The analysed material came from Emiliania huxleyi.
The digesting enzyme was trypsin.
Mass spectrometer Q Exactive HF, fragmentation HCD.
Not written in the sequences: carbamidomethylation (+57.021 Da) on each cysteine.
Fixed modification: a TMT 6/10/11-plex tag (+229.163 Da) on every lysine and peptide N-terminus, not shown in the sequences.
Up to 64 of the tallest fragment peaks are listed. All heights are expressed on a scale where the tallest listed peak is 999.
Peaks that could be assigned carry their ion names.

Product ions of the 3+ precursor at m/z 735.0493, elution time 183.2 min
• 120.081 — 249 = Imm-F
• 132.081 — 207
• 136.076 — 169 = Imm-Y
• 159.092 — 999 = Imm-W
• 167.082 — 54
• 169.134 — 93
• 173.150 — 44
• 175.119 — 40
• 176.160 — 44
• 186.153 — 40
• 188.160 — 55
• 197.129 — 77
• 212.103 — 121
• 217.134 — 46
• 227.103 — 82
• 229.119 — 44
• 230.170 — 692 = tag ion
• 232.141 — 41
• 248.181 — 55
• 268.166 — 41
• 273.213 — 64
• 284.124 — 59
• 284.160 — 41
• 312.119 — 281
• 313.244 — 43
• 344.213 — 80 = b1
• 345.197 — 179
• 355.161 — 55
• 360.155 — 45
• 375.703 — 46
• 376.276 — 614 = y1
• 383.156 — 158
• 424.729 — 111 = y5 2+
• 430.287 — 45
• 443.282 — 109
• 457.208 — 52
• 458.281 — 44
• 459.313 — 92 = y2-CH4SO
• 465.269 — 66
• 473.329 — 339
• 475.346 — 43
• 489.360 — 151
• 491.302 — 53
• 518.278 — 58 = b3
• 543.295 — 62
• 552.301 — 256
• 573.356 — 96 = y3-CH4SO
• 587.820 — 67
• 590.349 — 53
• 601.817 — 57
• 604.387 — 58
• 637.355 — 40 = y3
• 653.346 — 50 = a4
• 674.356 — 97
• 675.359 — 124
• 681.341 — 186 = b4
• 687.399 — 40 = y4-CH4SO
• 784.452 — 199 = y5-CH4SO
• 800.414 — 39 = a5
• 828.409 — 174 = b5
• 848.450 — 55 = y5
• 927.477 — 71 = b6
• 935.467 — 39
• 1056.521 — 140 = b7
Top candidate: NSSYFVEWIPNNM[+15.9949]K, 99%
Theoretical neutral mass: 2202.1185 Da
Precursor error: +3.4 ppm
Share of listed intensity explained: 52%
Bonds covered: 9 of 13
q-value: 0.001